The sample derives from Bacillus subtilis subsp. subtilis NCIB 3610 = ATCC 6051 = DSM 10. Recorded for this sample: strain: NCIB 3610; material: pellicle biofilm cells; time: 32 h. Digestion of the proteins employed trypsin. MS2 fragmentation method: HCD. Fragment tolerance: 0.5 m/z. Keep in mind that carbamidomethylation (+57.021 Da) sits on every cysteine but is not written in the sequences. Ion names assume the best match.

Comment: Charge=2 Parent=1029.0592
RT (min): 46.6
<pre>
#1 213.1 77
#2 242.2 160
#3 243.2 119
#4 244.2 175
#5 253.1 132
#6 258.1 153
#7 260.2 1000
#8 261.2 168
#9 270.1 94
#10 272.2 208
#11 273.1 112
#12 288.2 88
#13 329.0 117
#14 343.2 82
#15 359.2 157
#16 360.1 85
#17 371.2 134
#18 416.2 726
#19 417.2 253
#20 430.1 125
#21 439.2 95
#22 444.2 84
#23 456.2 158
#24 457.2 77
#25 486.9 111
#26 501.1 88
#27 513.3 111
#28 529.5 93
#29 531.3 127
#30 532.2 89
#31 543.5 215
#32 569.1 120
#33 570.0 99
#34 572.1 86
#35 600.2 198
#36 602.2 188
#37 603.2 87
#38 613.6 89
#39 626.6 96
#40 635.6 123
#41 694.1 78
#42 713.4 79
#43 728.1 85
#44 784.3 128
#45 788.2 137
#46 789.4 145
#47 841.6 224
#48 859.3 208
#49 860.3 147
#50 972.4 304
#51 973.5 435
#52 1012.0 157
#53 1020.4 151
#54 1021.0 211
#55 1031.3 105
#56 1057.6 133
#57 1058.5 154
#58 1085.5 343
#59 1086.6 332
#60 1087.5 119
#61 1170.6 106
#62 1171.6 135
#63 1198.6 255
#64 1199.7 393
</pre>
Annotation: 242.2: a2 or y2-H2O, 253.1: b2-NH3, 260.2: y2, 270.1: b2, 359.2: y3, 416.2: y4, 417.2: y4 13C, 439.2: b4-NH3, 456.2: b4, 486.9: y10^2+, 513.3: y5-H2O, 531.3: y5, 569.1: b5, 602.2: y6, 603.2: y6 13C, 713.4: y7-H2O, 784.3: b7, 788.2: y8, 859.3: y9, 860.3: y9 13C, 972.4: y10 or b9, 1085.5: y11 or b10, 1198.6: b11
Proposed sequence: LRGELSQGMILAGEADGVLK
ID confidence: 99%
Lower-ranked matches: none found
Molecular formula: C88H153N25O29S; Calculated monoisotopic mass: 2056.0987 Da; Explained intensity: 46%; Cleavages seen: 12 of 19; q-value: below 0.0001; Source protein: Methionine--tRNA ligase (metG, P37465); Position in protein: 630-649